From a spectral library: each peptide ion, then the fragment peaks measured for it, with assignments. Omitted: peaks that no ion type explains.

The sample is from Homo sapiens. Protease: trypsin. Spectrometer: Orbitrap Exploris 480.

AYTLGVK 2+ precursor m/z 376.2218
129.102 99 [y1-H2O]
130.086 53 [y1-NH3]
136.076 710 [immonium Y]
147.113 137 [y1]
187.145 42 [int. TL-CO]
197.129 15 [int. TL-H2O]
207.113 880 [a2]
215.139 38 [int. TL]
235.108 169 [b2]
246.182 41 [y2]
265.119 14 [int. YT]
272.161 117 [int. TLG]
303.204 182 [y3]
318.146 21 [b3-H2O]
331.698 50 [y6-H2O^2]
336.155 31 [b3]
340.702 26 [y6^2]
367.217 150 [prec-H2O^2]
371.230 42 [int. TLGV]
416.287 162 [y4]
499.327 28 [y5-H2O]
517.336 999 [y5]
587.323 19 [b6-H2O]
662.389 129 [y6-H2O]
680.400 265 [y6]
Probability: 99%

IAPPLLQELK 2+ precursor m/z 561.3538
101.071 20 [immonium Q]
102.055 32 [immonium E]
129.102 100 [y1-H2O]
130.087 25 [y1-NH3]
141.102 18 [int. AP-CO]
147.113 59 [y1]
157.134 92 [a2]
169.097 20 [int. AP]
183.150 11 [int. PL-CO]
185.129 79 [b2]
211.144 13 [int. PL]
260.197 57 [y2]
420.764 97 [y7^2]
469.290 999 [y8^2]
630.387 27 [y5]
678.386 78 [int. PPLLQE]
743.468 25 [y6]
840.521 203 [y7]
937.575 172 [y8]
Probability: 99%

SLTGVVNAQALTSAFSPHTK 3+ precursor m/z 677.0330
101.071 66 [immonium Q]
110.071 53 [immonium H]
120.081 218 [immonium F]
129.102 184 [y1-H2O]
141.066 52 [int. TG-H2O]
147.113 42 [y1]
159.077 115 [int. TG]
173.129 999 [a2]
187.145 32 [int. LT-CO]
201.124 404 [b2]
214.119 51 [int. VN]
215.140 44 [int. LT]
235.109 49 [int. FS]
248.161 41 [y2]
258.145 142 [int. TGV]
302.173 61 [b3]
314.147 41 [int. NAQ]
341.183 93 [b4-H2O]
357.216 39 [int. TGVV]
359.194 50 [b4]
430.267 58 [a5]
440.251 76 [b5-H2O]
458.263 62 [b5]
482.273 234 [y4]
488.248 33 [y9^2]
569.306 194 [y5]
610.323 46 [y18^3]
635.335 37 [y12-H2O^2]
644.343 36 [y12^2]
698.369 33 [y6-H2O]
716.375 257 [y6]
728.364 35 [y14-NH3^2]
736.877 85 [y14^2]
737.375 111 [y14^2+i]
777.402 40 [y15-H2O^2]
777.904 46 [y15-NH3^2]
786.414 170 [y15^2]
787.412 280 [y7]
855.941 38 [y17-NH3^2]
856.444 59 [y17-NH3^2+i]
864.460 129 [y17^2]
874.443 344 [y8]
906.471 67 [y18-NH3^2]
914.984 245 [y18^2]
923.495 63 [b10-H2O]
924.486 53 [b10-NH3]
941.503 55 [b10]
957.487 39 [y9-H2O]
975.491 441 [y9]
1088.576 218 [y10]
1159.612 218 [y11]
1270.648 32 [y12-NH3]
1287.673 105 [y12]
1358.704 66 [y13]
1472.761 60 [y14]
Probability: 99%